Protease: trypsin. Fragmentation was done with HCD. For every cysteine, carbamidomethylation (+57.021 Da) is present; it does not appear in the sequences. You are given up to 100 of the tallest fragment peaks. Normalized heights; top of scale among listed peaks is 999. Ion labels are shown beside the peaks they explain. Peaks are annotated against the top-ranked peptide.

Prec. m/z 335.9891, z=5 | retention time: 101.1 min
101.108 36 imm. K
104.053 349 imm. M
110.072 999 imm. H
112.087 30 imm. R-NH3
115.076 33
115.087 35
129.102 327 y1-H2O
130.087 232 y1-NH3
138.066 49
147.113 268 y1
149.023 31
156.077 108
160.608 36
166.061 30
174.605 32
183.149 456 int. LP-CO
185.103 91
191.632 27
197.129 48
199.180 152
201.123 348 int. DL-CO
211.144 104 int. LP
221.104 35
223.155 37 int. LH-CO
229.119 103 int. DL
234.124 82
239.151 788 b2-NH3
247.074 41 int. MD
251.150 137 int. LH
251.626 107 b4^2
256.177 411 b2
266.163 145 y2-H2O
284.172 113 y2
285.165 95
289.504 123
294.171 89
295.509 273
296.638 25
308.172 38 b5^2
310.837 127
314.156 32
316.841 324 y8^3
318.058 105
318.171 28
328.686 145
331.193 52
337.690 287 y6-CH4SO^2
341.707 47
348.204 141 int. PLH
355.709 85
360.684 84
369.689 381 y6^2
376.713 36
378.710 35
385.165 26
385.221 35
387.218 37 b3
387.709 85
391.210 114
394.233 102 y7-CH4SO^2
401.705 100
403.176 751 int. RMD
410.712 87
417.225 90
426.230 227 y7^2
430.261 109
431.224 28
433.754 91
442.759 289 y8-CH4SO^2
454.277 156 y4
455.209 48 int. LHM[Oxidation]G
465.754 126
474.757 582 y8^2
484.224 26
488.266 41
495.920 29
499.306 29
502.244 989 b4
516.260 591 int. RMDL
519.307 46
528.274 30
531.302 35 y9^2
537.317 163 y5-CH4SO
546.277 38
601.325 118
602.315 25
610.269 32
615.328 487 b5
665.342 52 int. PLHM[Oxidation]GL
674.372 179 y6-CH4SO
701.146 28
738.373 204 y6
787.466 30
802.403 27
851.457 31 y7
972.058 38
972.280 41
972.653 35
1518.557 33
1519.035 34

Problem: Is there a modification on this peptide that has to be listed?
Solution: Yes, the peptide carries oxidation on M10.

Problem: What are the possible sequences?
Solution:
- VRMDLLPLHM[Oxidation]GLHK	confident, 99%